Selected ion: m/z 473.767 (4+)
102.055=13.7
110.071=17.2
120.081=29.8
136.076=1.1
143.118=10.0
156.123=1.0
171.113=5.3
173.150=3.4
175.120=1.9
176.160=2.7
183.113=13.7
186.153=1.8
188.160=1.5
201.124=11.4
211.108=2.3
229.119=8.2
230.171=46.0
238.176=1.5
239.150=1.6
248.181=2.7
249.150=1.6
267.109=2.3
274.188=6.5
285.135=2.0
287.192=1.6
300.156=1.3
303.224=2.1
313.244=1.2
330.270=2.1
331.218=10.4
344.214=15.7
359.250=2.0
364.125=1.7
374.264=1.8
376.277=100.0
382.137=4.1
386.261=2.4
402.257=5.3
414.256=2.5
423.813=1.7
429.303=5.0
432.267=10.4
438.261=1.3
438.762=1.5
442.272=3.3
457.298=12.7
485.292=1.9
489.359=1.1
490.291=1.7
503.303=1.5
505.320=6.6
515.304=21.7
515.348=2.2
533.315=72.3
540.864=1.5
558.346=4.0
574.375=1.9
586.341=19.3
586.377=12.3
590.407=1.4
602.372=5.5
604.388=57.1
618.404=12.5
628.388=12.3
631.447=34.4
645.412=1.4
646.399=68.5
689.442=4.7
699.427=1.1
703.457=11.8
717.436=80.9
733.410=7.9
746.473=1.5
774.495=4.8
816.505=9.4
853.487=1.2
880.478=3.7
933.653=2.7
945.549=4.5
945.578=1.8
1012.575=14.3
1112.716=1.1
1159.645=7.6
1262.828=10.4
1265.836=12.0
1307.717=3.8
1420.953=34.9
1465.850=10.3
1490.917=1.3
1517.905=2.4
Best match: [TMT6plex]-NLEFFHEDVRK[TMT6plex]
Confidence: firm
PTMs: a TMT 6/10/11-plex tag on the N-terminus and a TMT 6/10/11-plex tag on K11 | Explained intensity: 36% | Cleavages seen: 9 of 10 | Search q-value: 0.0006 | Source protein: Sickle tail protein homolog (KIAA1217, Q5T5P2) | Protein positions: 1179-1189 | Observed mass: 1891.039 Da | Order not shown by the fragments: V9-R10
Ion assignments:
m/z 376.277: y1
m/z 230.171: tag ion
m/z 631.447: y3
m/z 120.081: F immonium
m/z 586.341: b3
m/z 110.071: H immonium
m/z 344.214: b1
m/z 1012.575: y6
m/z 102.055: E immonium
m/z 457.298: b2
m/z 733.410: b4
m/z 1159.645: y7
m/z 429.303: a2
m/z 382.137: int HED
m/z 558.346: a3
m/z 880.478: b5
m/z 515.348: y2-NH3
m/z 359.250: y1-NH3
m/z 364.125: int HED-H2O
m/z 746.473: y4
m/z 438.261: y5++

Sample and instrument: The sample material stems from Homo sapiens. Cleavage enzyme: trypsin. The measurements were made on Q Exactive HF-X. Multiply charged fragments may be listed at their singly charged m/z, since the data were charge-deconvoluted.